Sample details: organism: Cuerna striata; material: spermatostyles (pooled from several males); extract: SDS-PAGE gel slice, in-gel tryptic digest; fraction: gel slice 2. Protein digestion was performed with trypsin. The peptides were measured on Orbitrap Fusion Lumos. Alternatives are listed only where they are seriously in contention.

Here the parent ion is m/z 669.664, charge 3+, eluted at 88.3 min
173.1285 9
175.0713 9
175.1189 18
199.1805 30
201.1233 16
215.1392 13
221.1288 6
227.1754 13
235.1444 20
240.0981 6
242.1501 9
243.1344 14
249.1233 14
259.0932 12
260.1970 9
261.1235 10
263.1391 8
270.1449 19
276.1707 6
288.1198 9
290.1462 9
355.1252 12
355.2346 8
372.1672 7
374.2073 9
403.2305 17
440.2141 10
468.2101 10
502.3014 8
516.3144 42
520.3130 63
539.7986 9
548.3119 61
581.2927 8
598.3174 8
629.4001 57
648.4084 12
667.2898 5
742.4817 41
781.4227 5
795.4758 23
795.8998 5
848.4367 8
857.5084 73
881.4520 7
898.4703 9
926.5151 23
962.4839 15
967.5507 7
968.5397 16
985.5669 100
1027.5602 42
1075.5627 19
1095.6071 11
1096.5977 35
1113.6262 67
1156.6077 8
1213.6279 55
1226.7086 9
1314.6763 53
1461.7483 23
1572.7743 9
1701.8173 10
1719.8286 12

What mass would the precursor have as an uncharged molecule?
2005.970 Da, from (m/z − 1.00728) × 3.

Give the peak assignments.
{"y2 +IK": 260.1970, "y4 +PY": 520.3130, "y5 +K": 648.4084, "y6 +F": 795.4758, "y7 +M": 926.5151, "y8 +T": 1027.5602, "y9 +E": 1156.6077, "y10 +G": 1213.6279, "y11 +T": 1314.6763, "y12 +F": 1461.7483, "y13++ +E": 795.8998, "y14 +E": 1719.8286, "b2 +SS": 175.0713, "y4-H2O": 502.3014, "y10-H2O++": 598.3174, "y13-H2O": 1572.7743, "y14-H2O": 1701.8173, "b3-H2O": 270.1449, "int(TGE)": 288.1198, "int(PYI)": 374.2073}

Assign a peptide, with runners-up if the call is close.
SSLEEFTGETMFKPYIK
Est. probability: 0.99
Further peaks fit a co-eluting peptide: LLQQDIILLDR, 2+, precursor 670.40. Ions: y1 175.1189, b2 227.1754, y2 290.1462, b3 355.2346, y3 403.2305, y4 516.3144, y5 629.4001, y6 742.4817, y7 857.5084, y8 985.5669, y9 1113.6262, y10 1226.7086